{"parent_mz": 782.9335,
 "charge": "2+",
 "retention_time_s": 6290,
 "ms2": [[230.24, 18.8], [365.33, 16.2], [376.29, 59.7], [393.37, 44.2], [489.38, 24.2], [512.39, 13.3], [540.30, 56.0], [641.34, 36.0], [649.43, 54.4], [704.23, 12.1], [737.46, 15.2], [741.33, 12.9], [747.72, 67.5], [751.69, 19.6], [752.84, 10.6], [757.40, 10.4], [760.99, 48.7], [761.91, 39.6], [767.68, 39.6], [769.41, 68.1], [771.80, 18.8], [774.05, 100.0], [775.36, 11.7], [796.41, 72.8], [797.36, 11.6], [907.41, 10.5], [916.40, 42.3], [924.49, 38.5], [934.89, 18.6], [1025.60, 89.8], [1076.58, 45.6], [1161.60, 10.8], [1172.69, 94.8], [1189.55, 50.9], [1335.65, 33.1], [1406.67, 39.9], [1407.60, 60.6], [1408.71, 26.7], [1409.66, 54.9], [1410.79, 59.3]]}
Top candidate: (tmt)-YFTQFC(cam)IK(tmt)
Match probability: 99%
Other possibilities: none found
Calculated monoisotopic mass: 1563.8525 Da
Precursor mass error: -0.0 ppm
Intensity explained: 61%
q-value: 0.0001
Protein: Vacuolar protein sorting-associated protein 53 homolog (Vps53, Q8CCB4)
Location: 662-669
Species: Mus musculus
Observed mass: 1563.852 Da
Fragment assignments:
  376.29 y1
  489.38 y2
  649.43 y3
  796.41 y4
  924.49 y5
  1025.60 y6
  1172.69 y7
  393.37 b1
  540.30 b2
  641.34 b3
  769.41 b4
  916.40 b5
  1076.58 b6
  1189.55 b7
  907.41 y5-NH3
  365.33 a1
  512.39 a2
  741.33 a4
  1161.60 a7
  774.05 p-H2O++
  797.36 y4 M+1

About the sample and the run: The sample originates from Mus musculus. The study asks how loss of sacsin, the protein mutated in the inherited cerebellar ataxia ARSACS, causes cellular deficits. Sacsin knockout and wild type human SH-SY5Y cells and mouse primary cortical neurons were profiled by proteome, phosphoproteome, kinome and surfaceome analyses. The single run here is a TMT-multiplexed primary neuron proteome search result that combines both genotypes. Peptides were produced with trypsin as the protease. The peptide ions were fragmented by CID. Fragment m/z values are accurate only to about 0.5.